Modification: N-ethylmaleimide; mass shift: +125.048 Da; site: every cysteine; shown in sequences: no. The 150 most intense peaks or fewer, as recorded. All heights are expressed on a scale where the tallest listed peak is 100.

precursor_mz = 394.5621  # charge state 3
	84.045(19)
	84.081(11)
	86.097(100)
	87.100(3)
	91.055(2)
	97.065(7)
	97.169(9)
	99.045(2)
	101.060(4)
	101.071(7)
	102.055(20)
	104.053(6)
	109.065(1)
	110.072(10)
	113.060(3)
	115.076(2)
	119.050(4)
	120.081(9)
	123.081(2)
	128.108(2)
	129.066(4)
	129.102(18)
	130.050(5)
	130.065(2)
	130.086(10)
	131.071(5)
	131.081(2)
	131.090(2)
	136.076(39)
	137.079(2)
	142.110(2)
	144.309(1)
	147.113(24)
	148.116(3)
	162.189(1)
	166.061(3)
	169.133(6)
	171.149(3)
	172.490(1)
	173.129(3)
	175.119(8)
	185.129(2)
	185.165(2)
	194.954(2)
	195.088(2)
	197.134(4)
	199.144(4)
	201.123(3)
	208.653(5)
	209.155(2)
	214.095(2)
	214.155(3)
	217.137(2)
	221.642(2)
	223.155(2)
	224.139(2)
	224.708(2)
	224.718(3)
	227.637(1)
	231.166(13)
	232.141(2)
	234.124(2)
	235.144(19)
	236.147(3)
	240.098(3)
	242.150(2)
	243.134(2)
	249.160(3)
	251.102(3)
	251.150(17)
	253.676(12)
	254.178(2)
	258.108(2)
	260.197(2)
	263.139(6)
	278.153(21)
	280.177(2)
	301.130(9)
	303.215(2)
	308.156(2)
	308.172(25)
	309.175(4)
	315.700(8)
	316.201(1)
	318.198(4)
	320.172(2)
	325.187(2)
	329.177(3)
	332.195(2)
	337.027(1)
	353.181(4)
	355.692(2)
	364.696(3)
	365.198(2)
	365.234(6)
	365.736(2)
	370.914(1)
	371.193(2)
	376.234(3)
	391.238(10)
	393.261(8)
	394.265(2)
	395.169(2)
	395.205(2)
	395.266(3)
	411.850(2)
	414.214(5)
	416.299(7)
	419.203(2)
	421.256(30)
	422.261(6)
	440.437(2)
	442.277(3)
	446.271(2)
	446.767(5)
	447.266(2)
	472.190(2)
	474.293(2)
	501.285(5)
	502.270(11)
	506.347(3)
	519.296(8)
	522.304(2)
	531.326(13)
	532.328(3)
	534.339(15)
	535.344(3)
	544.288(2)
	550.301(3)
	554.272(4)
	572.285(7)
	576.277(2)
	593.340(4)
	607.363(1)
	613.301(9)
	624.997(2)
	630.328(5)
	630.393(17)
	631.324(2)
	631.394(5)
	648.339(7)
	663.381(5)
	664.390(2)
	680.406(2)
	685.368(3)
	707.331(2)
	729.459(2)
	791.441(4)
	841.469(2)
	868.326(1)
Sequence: IHGILEQIMK
Estimated probability: 0.99
Elemental formula: C53H92N14O14S
Monoisotopic mass: 1180.6638 Da
Mass error: +0.6 ppm
Intensity explained: 52%
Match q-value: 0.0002
Protein's organism: Drosophila melanogaster
Peak labels: y1 (147.113), y2 (278.153), y3 (391.238), y4 (519.296), y5 (648.339), b2 (251.150), b3 (308.172), b4 (421.256), b5 (534.339), b6 (663.381), b6++ (332.195), b7 (791.441), y1-H2O (129.102), y1-NH3 (130.086), y4-H2O (501.285), y4-NH3 (502.270), y5-H2O (630.328), a2 (223.155), a3 (280.177), a4 (393.261), a5 (506.347), internal-HG (195.088), internal-QI-CO (214.155), internal-EQ-H2O (240.098), internal-QI (242.150), internal-LE (243.134), internal-EQ (258.108), internal-LEQ-H2O (353.181), internal-LEQ (371.193), imm. E-H2O (84.045), imm. K-NH3 (84.081), imm. L/I (86.097), imm. Q (101.071), imm. E (102.055), imm. M (104.053), imm. H (110.072), imm. L/I isotope (87.100), y1-NH3 isotope (131.090), y1 isotope (148.116), b3 isotope (309.175), a4 isotope (394.265), b4 isotope (422.261), b5 isotope (535.344), b6 isotope (664.390)
Apparently also in the isolation window: YHISALYVVDLKR, 4+, precursor 394.98. Ions: y1 (175.119), b2 (301.130), y2 (303.215), b3 (414.214), y3 (416.299), y4 (531.326), b5 (572.285), y5 (630.393), b6 (685.368), y6 (729.459)

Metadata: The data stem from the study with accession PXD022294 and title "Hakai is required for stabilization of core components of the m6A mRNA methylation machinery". Organism(s): Drosophila melanogaster. Conditions of this sample: strain: S2R+; material: cells; genotype: control knockdown (lacZ dsRNA). Enzyme: trypsin. The spectra come from Q Exactive Plus, and fragmentation was by HCD.